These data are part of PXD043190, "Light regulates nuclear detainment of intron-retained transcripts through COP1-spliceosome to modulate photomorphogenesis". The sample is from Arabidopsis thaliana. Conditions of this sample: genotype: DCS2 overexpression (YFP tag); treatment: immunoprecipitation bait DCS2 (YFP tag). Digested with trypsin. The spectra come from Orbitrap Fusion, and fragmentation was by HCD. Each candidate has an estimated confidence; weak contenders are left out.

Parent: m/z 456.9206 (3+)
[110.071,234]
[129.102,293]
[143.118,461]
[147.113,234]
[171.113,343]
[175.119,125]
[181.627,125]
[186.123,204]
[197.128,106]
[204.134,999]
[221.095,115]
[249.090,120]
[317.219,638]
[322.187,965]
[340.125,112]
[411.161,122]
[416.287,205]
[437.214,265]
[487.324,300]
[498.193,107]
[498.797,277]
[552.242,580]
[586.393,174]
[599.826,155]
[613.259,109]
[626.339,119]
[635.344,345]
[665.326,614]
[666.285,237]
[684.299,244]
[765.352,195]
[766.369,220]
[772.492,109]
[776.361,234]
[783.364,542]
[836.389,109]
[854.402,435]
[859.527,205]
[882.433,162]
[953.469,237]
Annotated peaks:
y1 147.113
y2 204.134
y3 317.219
y4 416.287
y5 487.324
y6 586.393
y8 772.492
y9 859.527
y10(2+) 498.797
y12(2+) 599.826
y13(2+) 635.344
b2 171.113
b7 684.299
b8 783.364
b9 882.433
b10 953.469
y1-18 129.102
y2-18 186.123
y13-18(2+) 626.339
b7-18 666.285
b8-18 765.352
a2 143.118
int SDH 340.125
int ASDH 411.161
imm. H 110.071
Matches:
#1 VASDHSSVVAVIGK 0.99
PTMs: none | Theoretical neutral mass: 1367.7409 Da | Explained intensity: 63% | Backbone bonds with an ion: 12 of 13 | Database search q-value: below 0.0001 | Measured neutral mass: 1367.740 Da